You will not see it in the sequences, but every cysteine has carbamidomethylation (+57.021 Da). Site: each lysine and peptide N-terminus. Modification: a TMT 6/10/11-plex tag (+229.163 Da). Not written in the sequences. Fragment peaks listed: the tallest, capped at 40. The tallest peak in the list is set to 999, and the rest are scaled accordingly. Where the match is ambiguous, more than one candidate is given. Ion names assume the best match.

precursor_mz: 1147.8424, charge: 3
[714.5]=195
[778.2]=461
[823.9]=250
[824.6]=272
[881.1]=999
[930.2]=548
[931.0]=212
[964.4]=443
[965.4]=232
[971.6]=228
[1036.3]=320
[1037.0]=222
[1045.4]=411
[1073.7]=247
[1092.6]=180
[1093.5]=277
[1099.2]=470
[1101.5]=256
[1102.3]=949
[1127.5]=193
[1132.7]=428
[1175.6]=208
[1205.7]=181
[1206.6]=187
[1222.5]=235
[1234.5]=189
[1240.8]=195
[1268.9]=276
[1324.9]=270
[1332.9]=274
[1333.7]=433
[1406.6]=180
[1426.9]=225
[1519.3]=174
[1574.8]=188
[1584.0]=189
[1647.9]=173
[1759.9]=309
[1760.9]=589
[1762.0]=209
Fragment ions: 930.2 (b16++), 778.2 (y7+), 964.4 (y9+), 1333.7 (b11+), 1045.4 (b18++), 1036.3 (b18-H2O++), 1759.9 (b15+), 1093.5 (y10+), 1332.9 (b23++), 1222.5 (y11+), 965.4 (y9+ 13C), 971.6 (b8+), 714.5 (b5+), 1647.9 (b29++)
Match: AVNSLGEATCTAELIVETMEEGEGEGEEEE
Est. probability: 0.90
PTMs: only the fixed ones | Molecular formula: C137[13C]4H226N33[15N]O61S2 | Calculated monoisotopic mass: 3440.5174 Da | Precursor error: -3.5 ppm | Bond coverage: 11 of 29 | Source protein: Myosin light chain kinase, smooth muscle (MYLK, Q15746) | Position in protein: 1884-1913 | Specificity: one end was not made by the enzyme

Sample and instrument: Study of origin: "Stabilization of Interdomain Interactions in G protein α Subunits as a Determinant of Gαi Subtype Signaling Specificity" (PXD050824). The sample comes from Homo sapiens. Digestion protease: trypsin. Peptides were fragmented with CID and the spectra were recorded on Orbitrap Fusion. Fragment masses are of low resolution, good to about 0.5 m/z.